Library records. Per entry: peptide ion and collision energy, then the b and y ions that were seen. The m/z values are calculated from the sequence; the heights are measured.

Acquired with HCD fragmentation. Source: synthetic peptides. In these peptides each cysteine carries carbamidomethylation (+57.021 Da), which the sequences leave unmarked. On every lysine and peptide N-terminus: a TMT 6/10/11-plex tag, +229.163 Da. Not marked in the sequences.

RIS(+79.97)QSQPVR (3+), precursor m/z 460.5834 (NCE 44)
175.119, 100 = y1; 186.124, 5 = y3++; 193.639, 40 = b1++; 274.187, 6 = y2; 371.240, 51 = y3; 386.271, 8 = b1;
499.299, 9 = y4; 586.331, 17 = y5; 714.389, 5 = y6

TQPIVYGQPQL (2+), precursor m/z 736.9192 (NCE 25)
260.160, 3 = y2; 357.213, 100 = y3; 459.276, 8 = b2; 485.272, 1 = y4; 669.413, 9 = b4; 768.482, 28 = b5;
931.545, 15 = b6; 988.567, 7 = b7; 1116.625, 78 = b8

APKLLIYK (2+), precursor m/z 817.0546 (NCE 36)
301.207, 35 = b1; 376.276, 19 = y1; 398.260, 1 = b2; 434.805, 2 = b4++; 491.347, 6 = b5++; 539.339, 23 = y2;
547.889, 6 = b6++; 618.428, 2 = y6++; 629.420, 3 = b7++; 652.423, 12 = y3; 666.955, 100 = y7++; 755.518, 9 = b3;
765.507, 11 = y4; 868.602, 13 = b4; 878.591, 9 = y5; 981.686, 18 = b5; 1094.770, 16 = b6; 1235.849, 2 = y6;
1257.833, 7 = b7; 1332.902, 32 = y7